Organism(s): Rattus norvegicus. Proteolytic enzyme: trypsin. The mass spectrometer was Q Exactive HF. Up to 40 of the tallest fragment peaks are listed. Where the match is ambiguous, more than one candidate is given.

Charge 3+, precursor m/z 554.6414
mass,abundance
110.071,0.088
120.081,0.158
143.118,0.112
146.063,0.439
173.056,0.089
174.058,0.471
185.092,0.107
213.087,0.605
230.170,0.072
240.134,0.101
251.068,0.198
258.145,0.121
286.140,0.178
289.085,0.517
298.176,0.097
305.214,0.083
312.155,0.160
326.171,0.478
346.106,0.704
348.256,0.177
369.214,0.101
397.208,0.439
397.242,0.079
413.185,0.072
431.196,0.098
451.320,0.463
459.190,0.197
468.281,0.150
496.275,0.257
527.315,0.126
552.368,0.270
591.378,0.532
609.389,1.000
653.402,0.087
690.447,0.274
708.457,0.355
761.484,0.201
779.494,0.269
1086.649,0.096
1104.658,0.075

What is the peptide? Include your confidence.
(ac)-MDGIVPDIAVGTK(tmtpro)
Est. probability: 99%
Alternative assignments: n/a

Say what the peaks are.
  609.389 y3
  346.106 b3
  213.087 PD internal
  591.378 y3-H2O
  289.085 b2
  326.171 PDI internal
  174.058 b1
  451.320 y1
  146.063 a1
  397.208 PDIA internal
  708.457 y4
  690.447 y4-H2O
  552.368 y2
  779.494 y5
  496.275 PDIAV internal
  761.484 y5-H2O
  459.190 b4
  286.140 DGI internal
  312.155 VPD internal
  258.145 VGT internal
  185.092 PD-CO internal
  240.134 VGT-H2O internal
  431.196 a4
  1086.649 y8-H2O
  173.056 DG internal
  305.214 cleaved tag
  1104.658 y8

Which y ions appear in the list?
y1, y2, y3, y4, y5 and y8.

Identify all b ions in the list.
b1, b2, b3 and b4.